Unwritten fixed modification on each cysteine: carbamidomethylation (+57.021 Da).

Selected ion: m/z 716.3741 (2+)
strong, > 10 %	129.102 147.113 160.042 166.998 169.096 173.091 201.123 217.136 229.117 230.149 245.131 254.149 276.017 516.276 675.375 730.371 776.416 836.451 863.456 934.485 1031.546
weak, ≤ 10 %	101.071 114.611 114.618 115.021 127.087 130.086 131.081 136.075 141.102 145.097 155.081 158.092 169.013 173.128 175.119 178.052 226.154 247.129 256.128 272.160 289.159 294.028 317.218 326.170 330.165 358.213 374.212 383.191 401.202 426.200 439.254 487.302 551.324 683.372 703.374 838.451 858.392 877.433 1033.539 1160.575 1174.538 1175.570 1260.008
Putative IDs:
1) ATVEPASTSTIAQR, 99%
Modifications: none
Chemical formula: C59H102N18O23
Calculated mass: 1430.7365 Da
Precursor mass error: -2.0 ppm
Explained intensity: 51%
Backbone bonds with an ion: 10 of 13
Source protein: Histone deacetylase HOS3 (HOS3, Q02959)
Location: 510-523
Measured neutral mass: 1430.734 Da
Residues whose order the peaks leave open: A1-T2, S9-T10, A12-Q13
Marked peaks: y1 +R at 175.119 | y3 +AQ at 374.212 | y4 +I at 487.302 | y6 +ST at 675.375 | y7 +T at 776.416 | y8 +S at 863.456 | y9 +A at 934.485 | y10 +P at 1031.546 | y10++ at 516.276 | y11 +E at 1160.575 | b2 +AT at 173.091 | b3 +V at 272.160 | b4 +E at 401.202 | y1-NH3 at 158.092 | b2-H2O at 155.081 | b3-H2O at 254.149 | b4-H2O at 383.191 | a2 at 145.097 | int(PA-CO) at 141.102 | int(PA) at 169.096 | int(TV-CO) at 173.128 | int(TV) at 201.123 | int(VE) at 229.117 | int(PAS) at 256.128 | int(VEP) at 326.170 | int(TVE) at 330.165 | Imm-Q at 101.071

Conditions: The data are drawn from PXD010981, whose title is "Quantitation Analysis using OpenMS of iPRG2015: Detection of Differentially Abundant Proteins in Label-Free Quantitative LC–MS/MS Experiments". The sample originates from Saccharomyces cerevisiae. Benchmark study testing how statistical analysis affects the detection of differentially abundant proteins in label-free LC-MS/MS. Four samples with a constant yeast tryptic digest background were spiked with six proteins at different known amounts, and each sample was analysed in three acquisitions. This project holds the OpenMS analysis exported to mzTab. Peptides were produced with trypsin as the protease. Instrument and fragmentation method: Q Exactive, HCD.